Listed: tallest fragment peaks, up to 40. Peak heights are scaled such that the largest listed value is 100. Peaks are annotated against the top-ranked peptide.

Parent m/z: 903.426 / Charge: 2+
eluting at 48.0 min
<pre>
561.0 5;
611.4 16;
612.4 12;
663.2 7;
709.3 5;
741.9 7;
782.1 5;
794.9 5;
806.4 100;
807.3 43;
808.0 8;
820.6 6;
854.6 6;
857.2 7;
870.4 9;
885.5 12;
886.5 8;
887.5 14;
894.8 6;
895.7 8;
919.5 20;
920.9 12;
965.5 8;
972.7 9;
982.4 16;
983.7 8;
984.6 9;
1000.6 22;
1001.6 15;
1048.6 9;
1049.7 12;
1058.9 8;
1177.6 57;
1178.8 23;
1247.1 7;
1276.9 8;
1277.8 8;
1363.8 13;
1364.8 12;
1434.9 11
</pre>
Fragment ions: 611.4 -> b6-H2O, 709.3 -> y7, 782.1 -> y15^2+, 806.4 -> y8, 807.3 -> y8 iso1, 870.4 -> b8-NH3, 887.5 -> b8, 919.5 -> y9, 1000.6 -> b9, 1001.6 -> b9 iso1, 1048.6 -> y10, 1177.6 -> y11, 1178.8 -> y11 iso1, 1276.9 -> y12, 1277.8 -> y12 iso1, 1363.8 -> y13, 1364.8 -> y13 iso1, 1434.9 -> y14
Leading candidate: NEQASVEELPEGGATFK
Probability: 99%
Formula: C77H120N20O30
Matched intensity: 68%
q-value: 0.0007
Protein match: Zinc finger protein 407 (ZNF407, Q9C0G0)
Species: Homo sapiens
Neutral mass: 1804.837 Da
Residues whose order the peaks leave open: N1-E2, E11-K17

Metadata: The biological material was derived from Homo sapiens. The protein sample was treated with trypsin for digestion. Setup: LTQ Orbitrap Velos, CID. Expect fragment mass errors of up to 0.5 m/z.